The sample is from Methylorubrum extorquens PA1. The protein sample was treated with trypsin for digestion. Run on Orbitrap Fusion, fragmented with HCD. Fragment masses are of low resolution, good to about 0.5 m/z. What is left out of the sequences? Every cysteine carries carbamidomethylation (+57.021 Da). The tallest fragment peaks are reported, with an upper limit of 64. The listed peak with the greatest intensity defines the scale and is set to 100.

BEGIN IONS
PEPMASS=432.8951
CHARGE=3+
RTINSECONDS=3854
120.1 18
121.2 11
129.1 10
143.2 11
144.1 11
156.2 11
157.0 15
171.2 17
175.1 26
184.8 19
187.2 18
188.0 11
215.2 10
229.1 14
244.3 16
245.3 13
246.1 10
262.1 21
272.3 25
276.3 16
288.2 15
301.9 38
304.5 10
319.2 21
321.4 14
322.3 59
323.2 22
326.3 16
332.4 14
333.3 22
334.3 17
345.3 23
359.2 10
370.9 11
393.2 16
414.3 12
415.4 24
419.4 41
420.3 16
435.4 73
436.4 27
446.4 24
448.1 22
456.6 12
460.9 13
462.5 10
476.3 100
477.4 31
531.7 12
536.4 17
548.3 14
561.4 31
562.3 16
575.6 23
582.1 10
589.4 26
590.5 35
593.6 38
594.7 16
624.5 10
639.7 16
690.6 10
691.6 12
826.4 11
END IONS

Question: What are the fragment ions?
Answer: 175.1 is y1, 322.3 is y2, 435.4 is y3, 536.4 is y4, 593.6 is y5, 419.4 is b3, 476.3 is b4, 589.4 is b5, 276.3 is a2, 120.1 is imm. F, 420.3 is b3 M+1, 436.4 is y3 M+1, 477.4 is b4 M+1, 594.7 is y5 M+1

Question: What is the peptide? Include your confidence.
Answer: RFDGLDGTLFR
Confidence: almost certain, 99%

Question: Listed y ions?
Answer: y1, y2, y3, y4 and y5.

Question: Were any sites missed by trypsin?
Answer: 1 in total, after R1.

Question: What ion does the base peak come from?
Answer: Identity of m/z 476.3: b4 - the first 4 residues (RFDG), charge 1+.